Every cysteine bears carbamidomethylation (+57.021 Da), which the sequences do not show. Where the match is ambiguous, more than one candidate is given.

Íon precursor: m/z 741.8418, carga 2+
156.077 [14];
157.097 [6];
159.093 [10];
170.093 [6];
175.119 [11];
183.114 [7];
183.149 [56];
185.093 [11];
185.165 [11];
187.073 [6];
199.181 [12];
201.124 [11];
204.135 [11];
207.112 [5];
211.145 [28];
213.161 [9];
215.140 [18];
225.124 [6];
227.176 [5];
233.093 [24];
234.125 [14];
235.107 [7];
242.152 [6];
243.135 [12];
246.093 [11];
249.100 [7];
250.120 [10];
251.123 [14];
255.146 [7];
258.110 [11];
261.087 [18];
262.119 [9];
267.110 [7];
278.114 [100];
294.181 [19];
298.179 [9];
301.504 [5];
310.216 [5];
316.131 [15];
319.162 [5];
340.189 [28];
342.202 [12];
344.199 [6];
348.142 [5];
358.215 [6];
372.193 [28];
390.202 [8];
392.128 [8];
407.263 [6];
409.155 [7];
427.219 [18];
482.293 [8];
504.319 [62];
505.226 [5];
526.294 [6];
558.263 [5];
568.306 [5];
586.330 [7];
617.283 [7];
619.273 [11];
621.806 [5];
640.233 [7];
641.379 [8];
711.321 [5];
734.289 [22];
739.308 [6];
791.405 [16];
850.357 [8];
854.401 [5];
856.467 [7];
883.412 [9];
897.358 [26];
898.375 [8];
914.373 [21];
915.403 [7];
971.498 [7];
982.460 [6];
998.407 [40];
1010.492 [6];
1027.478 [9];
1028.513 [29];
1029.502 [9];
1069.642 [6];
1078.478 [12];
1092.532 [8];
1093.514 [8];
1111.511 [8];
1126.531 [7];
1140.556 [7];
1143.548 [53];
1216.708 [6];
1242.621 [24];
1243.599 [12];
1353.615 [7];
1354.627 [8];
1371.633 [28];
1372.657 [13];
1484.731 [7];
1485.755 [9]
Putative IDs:
  (-17.03)-QFLLTYDNDADGK - 98%
Modified residues: cyclisation to pyroglutamate on the N-terminus; Chemical formula: C66H95N15O24; Theoretical neutral mass: 1481.6674 Da; Explained intensity: 17%; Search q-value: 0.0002; Precursor neutral mass: 1481.669 Da
What each peak is:
* 204.135 = y2
* 319.162 = y3
* 390.202 = y4
* 505.226 = y5
* 619.273 = y6
* 734.289 = y7
* 897.358 = y8
* 998.407 = y9
* 1111.511 = y10
* 1371.633 = y12
* 372.193 = b3
* 586.330 = b5
* 1353.615 = y12-H2O
* 1354.627 = y12-NH3
* 568.306 = b5-H2O
* 344.199 = a3

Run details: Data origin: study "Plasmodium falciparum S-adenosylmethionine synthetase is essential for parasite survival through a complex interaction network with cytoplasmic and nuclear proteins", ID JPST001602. Sample conditions: organism: Plasmodium falciparum; strain: NF54; extract: streptavidin pull-down of biotinylated proteins; method: nanoLC-MS/MS Orbitrap Exploris 480 DDA positive mode. The proteins had been digested by trypsin. Frag. method: HCD.